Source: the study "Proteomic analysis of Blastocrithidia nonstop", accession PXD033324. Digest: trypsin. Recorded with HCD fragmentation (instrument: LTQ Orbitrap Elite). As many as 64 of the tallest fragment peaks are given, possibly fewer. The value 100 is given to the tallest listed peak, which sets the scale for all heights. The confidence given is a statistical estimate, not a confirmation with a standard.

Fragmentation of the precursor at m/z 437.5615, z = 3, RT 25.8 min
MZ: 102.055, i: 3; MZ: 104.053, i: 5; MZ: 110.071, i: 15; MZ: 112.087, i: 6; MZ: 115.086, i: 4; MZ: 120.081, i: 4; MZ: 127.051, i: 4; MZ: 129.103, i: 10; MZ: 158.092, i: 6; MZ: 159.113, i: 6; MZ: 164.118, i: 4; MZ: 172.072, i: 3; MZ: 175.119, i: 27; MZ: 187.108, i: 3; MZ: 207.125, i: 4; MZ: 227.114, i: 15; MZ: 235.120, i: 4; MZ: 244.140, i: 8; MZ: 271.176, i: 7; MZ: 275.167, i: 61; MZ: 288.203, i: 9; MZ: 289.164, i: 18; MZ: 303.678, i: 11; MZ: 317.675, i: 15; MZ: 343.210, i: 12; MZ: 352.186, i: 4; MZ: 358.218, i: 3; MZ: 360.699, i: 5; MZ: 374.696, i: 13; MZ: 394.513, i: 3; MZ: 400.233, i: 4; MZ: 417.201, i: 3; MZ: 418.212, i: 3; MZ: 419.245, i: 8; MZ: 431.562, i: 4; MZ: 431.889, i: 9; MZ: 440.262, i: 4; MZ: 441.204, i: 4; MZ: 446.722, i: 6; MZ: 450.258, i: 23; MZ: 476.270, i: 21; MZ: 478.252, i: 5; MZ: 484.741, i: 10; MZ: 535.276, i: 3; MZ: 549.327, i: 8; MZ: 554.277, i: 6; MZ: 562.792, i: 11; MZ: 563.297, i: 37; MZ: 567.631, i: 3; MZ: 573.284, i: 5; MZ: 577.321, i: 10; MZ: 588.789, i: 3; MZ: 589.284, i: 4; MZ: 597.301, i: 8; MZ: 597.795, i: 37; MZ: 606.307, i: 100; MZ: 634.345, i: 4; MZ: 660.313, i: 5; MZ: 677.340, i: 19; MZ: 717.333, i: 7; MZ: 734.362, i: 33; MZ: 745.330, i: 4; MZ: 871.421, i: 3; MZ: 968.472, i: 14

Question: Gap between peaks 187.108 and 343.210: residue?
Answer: gap=156.102; residue=arginine (R); residue mass=156.101

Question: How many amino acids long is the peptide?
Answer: 12 amino acid residues.

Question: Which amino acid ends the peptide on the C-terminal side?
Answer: R, arginine.

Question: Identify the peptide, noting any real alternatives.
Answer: VSRPHGNSGMLR (confidence 0.99)

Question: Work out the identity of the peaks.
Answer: 606.307 [y11^2+], 597.795 [y11-17^2+], 563.297 [y5], 734.362 [y7], 175.119 [y1], 476.270 [y4], 677.340 [y6], 289.164 [b5^2+], 110.071 [immonium H], 317.675 [b6^2+], 968.472 [y9], 374.696 [b7^2+], 343.210 [b3], 562.792 [y10^2+], 577.321 [b5], 484.741 [y9^2+], 288.203 [y2], 431.889 [parent-17^3+], 419.245 [y3], 244.140 [SR internal], 597.301 [y11-18^2+], 549.327 [a5], 717.333 [y7-17], 271.176 [y2-17], 112.087 [immonium R-17], 446.722 [b9^2+], 159.113 [a2], 554.277 [y10-17^2+], 158.092 [y1-17], 104.053 [immonium M], 660.313 [y6-17], 478.252 [SRPH internal], 235.120 [PH internal], 440.262 [b4], 431.562 [parent-18^3+], 207.125 [PH-28 internal], 634.345 [b6], 172.072 [GN internal], 187.108 [b2], 418.212 [b8^2+], 871.421 [y8]

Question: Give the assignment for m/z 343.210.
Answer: The m/z 343.210 peak is b3, meaning the first 3 residues (VSR), charge 1+.

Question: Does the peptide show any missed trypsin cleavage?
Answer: Missed cleavages: none.

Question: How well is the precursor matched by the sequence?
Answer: Compared with the calculated m/z (437.5631), the error amounts to -3.6 ppm.

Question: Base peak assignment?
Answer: The ion y11^2+ accounts for m/z 606.307: the last 11 residues (SRPHGNSGMLR), charge 2+.